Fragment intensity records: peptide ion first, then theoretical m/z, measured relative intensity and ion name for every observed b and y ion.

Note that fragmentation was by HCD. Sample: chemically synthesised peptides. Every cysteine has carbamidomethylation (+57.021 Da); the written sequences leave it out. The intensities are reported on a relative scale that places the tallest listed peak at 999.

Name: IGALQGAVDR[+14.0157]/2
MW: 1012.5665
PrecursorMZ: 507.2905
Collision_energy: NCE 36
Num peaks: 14
171.113 599 b2
189.135 420 y1
242.150 849 b3
304.162 90 y2
330.177 20 y6^2+
355.234 50 b4
386.719 10 y7^2+
403.230 100 y3
474.267 110 y4
531.289 999 y5
659.347 579 y6
772.431 210 y7
843.468 90 y8
900.490 340 y9

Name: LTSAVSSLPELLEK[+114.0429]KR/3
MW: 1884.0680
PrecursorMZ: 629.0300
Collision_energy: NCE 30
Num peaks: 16
175.119 90 y1
215.139 310 b2
373.208 120 b4
563.833 549 y8^2+
620.375 230 y9^2+
663.891 160 y10^2+
674.394 80 y4
707.407 999 y11^2+
756.941 460 y12^2+
787.478 70 y5
792.459 220 y13^2+
835.975 669 y14^2+
886.499 210 y15^2+
900.562 110 y6
985.520 500 b10
1126.658 659 y8

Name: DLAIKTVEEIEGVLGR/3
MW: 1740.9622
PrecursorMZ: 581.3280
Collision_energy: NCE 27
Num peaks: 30
175.119 30 y1
229.118 280 b2
232.140 250 y2
300.155 190 b3
315.682 40 y6^2+
345.224 250 y3
372.224 80 y7^2+
413.239 60 b4
435.750 20 b8^2+
444.293 120 y4
500.271 140 b9^2+
501.314 999 y5
541.334 10 b5
556.814 40 b10^2+
621.335 30 b11^2+
630.357 809 y6
642.382 50 b6
649.846 30 b12^2+
665.372 110 y12^2+
721.914 110 y13^2+
741.451 40 b7
743.441 120 y7
757.433 390 y14^2+
870.493 80 b8
872.484 50 y8
999.536 470 b9
1001.526 50 y9
1112.620 70 b10
1201.642 20 y11
1298.684 20 b12

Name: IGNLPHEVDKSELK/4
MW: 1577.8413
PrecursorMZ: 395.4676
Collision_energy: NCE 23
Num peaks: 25
147.113 60 y1
171.113 50 b2
238.639 10 y4^2+
260.197 100 y2
285.156 100 b3
302.687 30 y5^2+
360.200 20 y6^2+
362.193 10 y9^3+
381.201 10 b7^2+
394.544 70 y10^3+
409.735 30 y7^2+
432.238 80 y11^3+
470.253 90 y12^3+
474.256 50 y8^2+
476.271 50 y4
478.253 20 b13^3+
488.248 10 b9^2+
489.260 999 y13^3+
542.785 130 y9^2+
591.312 879 y10^2+
604.366 10 y5
647.854 150 y11^2+
660.333 20 b12^2+
719.393 10 y6
947.504 30 y8

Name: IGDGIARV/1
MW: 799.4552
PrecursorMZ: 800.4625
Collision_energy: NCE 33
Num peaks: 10
171.113 20 b2
274.187 20 y2
286.140 50 b3
343.161 180 b4
345.224 30 y3
456.245 40 b5
515.330 999 y5
527.282 20 b6
630.357 50 y6
683.383 90 b7

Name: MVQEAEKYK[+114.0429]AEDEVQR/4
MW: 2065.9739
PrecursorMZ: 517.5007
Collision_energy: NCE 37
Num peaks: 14
175.119 390 y1
231.116 190 b2
303.178 599 y2
359.175 60 b3
402.246 699 y3
531.289 669 y4
646.315 809 y5
690.349 300 y10^2+
775.358 579 y6
790.389 90 y12^2+
846.395 999 y7
854.910 140 y13^2+
1088.533 310 y8
1251.596 230 y9

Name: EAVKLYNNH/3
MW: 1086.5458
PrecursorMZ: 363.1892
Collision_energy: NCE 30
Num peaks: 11
156.077 999 y1
201.087 30 b2
270.120 320 y2
274.117 30 y4^2+
384.163 659 y3
394.706 599 y6^2+
444.240 120 y7^2+
479.759 20 y8^2+
547.226 639 y4
660.310 579 y5
788.405 70 y6

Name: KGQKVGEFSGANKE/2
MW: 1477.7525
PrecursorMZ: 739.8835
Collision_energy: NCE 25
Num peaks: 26
276.155 130 y2
314.182 50 b3
390.198 70 y3
442.277 110 b4
461.235 20 y4
518.257 40 y5
541.346 100 b5
545.288 20 b11^2+
598.367 20 b6
602.309 100 b12^2+
605.289 60 y6
647.325 50 y12^2+
666.357 999 b13^2+
675.836 350 y13^2+
727.410 80 b7
752.357 60 y7
874.478 60 b8
881.400 20 y8
938.421 160 y9
961.510 50 b9
1018.532 40 b10
1037.490 90 y10
1089.569 120 b11
1165.585 50 y11
1203.612 130 b12
1350.665 30 y13

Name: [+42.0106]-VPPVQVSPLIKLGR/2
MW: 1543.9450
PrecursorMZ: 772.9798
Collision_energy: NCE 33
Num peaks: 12
175.119 10 y1
473.319 10 y4
555.853 10 y10^2+
605.388 10 y11^2+
653.914 60 y12^2+
702.440 999 y13^2+
796.540 30 y7
883.572 70 y8
982.641 40 y9
1110.699 40 y10
1209.768 20 y11
1306.821 40 y12

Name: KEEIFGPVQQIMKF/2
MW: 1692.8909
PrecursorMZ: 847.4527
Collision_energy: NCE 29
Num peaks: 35
166.086 36 y1
258.145 236 b2
294.181 999 y2
387.187 309 b3
401.211 36 b7^2+
425.222 509 y3
450.745 36 b8^2+
500.271 582 b4
514.774 73 b9^2+
524.286 36 y9^2+
538.306 182 y4
578.803 382 b10^2+
597.821 36 y10^2+
635.346 200 b11^2+
647.340 636 b5
654.363 18 y11^2+
666.364 145 y5
700.866 55 b12^2+
704.361 291 b6
764.913 182 b13^2+
783.405 36 y13^2+
794.423 218 y6
801.414 36 b7
893.491 18 y7
900.483 363 b8
990.544 382 y8
1028.541 200 b9
1047.566 926 y9
1156.600 327 b10
1194.634 673 y10
1269.684 436 b11
1307.718 145 y11
1400.724 291 b12
1436.761 91 y12
1565.803 36 y13

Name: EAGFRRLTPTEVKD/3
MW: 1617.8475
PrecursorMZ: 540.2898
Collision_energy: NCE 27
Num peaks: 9
134.045 60 y1
262.140 140 y2
344.679 10 y6^2+
359.193 10 b6^2+
361.208 100 y3
565.309 50 b10^2+
629.831 999 b11^2+
679.365 819 b12^2+
743.412 90 b13^2+